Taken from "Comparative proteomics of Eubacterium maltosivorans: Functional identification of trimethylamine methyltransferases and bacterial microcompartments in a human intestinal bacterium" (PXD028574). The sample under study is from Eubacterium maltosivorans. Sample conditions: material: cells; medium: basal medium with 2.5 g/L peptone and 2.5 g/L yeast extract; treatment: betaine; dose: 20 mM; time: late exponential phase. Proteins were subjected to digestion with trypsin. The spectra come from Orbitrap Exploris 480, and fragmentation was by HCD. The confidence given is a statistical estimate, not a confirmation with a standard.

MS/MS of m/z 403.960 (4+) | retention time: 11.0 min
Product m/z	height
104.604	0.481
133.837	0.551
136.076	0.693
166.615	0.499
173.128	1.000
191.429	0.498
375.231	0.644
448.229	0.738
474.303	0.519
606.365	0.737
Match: YRQPDQDVHVTVR
Posterior probability: 90%
Share of listed intensity explained: 41% | Backbone bonds with an ion: 3 of 12 | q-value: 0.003 | Protein: tRNA-specific 2-thiouridylase MnmA (mnmA, A0A4P9C7C0) | Residues: 305-317 | Species: Eubacterium maltosivorans | Measured neutral mass: 1611.811 Da | Stretches of unproven order: Y1-Q3, P4-H9, T11-R13
Peaks accounted for: 375.23 y3, 474.30 y4, 448.23 b3, 136.08 imm(Y)